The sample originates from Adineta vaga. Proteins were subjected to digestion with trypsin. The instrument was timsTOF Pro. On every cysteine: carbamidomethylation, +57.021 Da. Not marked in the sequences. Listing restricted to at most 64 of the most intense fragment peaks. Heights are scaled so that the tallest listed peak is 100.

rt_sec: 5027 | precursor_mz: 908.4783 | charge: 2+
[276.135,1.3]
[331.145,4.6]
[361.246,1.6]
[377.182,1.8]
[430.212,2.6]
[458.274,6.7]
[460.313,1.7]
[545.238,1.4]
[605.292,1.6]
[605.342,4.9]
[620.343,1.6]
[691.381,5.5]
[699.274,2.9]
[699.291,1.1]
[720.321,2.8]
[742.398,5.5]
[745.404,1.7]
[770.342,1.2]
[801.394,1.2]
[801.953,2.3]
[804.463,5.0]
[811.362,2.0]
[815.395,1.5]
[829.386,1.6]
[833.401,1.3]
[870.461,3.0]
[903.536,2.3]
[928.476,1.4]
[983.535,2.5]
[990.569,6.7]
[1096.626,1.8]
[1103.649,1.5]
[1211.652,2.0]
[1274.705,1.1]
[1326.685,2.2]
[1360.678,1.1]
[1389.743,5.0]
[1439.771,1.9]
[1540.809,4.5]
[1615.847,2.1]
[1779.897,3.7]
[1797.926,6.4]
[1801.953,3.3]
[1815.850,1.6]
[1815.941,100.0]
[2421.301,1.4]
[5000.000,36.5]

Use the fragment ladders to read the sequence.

The precursor at m/z 908.4783, charge 2+, has a neutral mass of 1814.942 Da.

Starting from water plus a proton (19.018), the y series reads from the C-terminus:
y(n) 458.274: +439.256 = an unresolved gap
y(n) 605.342: +147.068 = F
y(n) 742.398: +137.056 = H
y(n) 870.461: +128.063 = Q
y(n) 983.535: +113.074 = L/I
y(n) 1096.626: +113.091 = L/I
y(n) 1211.652: +115.026 = D
y(n) 1326.685: +115.033 = D
y(n) 1439.771: +113.086 = L/I
y(n) 1540.809: +101.038 = T
Subtracting the last y ion from MH+: 275.14 = a gap consistent with F + Q, or K + M(+15.99)

From the N-terminus, the b series, with one proton (1.007) as its origin:
b2 276.135: +275.128 = a gap consistent with F + Q, or K + M(+15.99)
b3 377.182: +101.047 = T
b5 605.292: +228.110 = a gap consistent with D + L/I, or E + V, or M + P
b6 720.321: +115.029 = D
b7 833.401: +113.080 = L/I

Partial sequence: [275.128]TLDDLLQHF[439.256]. L is written for L/I.

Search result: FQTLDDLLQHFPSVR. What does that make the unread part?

FQ accounts for the 275.128 gap (calc. 275.127).
PSVR accounts for the 439.256 gap (calc. 439.254).
Whole peptide: calculated 1814.932 Da, measured 1814.942.

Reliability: confident, 99%
Labelled peaks:
parent	1815.94
y4	458.27
y6	742.40
y5	605.34
y13	1540.81
y7	870.46
b6	720.32
y8	983.54
y11	1326.69
y10	1211.65
y12	1439.77
y9	1096.63
b3	377.18
b5	605.29
b7-H2O	815.40
b8-H2O	928.48
b2	276.14
b7	833.40